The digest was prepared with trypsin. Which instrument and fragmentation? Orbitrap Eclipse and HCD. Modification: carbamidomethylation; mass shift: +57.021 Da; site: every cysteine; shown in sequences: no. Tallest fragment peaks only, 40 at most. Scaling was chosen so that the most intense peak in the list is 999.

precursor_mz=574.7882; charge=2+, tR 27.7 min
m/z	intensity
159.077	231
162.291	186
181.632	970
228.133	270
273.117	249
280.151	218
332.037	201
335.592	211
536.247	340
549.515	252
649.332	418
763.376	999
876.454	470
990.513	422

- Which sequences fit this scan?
  * SANLNLETMR: 0.99

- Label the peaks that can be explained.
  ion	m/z
y4+	536.247
y5+ +L	649.332
y6+ +N	763.376
y7+ +L	876.454
y8+ +N	990.513
b2+ +SA	159.077
b3+ +N	273.117
internal-NL	228.133

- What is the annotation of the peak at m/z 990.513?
  m/z 990.513, ion y8+, the last 8 residues (NLNLETMR), charge 1+.